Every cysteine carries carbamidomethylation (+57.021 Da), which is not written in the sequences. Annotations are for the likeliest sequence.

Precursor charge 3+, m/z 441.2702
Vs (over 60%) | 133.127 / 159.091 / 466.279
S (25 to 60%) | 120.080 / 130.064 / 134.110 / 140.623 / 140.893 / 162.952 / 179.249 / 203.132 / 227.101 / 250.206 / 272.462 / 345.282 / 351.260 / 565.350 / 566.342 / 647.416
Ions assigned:
| m/z | ion |
|---|---|
| 159.091 | immonium W |
| 466.279 | y4 |
| 133.127 | y1-18 |
| 565.350 | y5 |
| 351.260 | y3 |
| 345.282 | b3 |
| 250.206 | y2 |
| 134.110 | y1-17 |
Matches: {"LK(+4)VPEWVDTVK(+4)": "99%"}
Formula: C62H92[2H]8N14O17; Calculated monoisotopic mass: 1320.7893 Da; Error: -0.4 ppm; Cleavages seen: 5 of 10; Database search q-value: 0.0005; Species: Homo sapiens; Neutral mass: 1320.789 Da; Order not fixed by the main ion series: L1-V3, P4-W6, V10-K11

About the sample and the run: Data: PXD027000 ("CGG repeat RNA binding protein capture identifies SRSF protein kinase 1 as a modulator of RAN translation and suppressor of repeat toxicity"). Taxon: Homo sapiens. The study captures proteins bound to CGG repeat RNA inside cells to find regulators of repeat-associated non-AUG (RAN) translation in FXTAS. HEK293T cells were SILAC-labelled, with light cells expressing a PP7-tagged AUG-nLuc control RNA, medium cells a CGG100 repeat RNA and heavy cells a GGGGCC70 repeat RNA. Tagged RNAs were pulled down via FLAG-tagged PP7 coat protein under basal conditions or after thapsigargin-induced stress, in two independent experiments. The digestion used trypsin. Note that the data were acquired on Orbitrap Fusion with HCD fragmentation.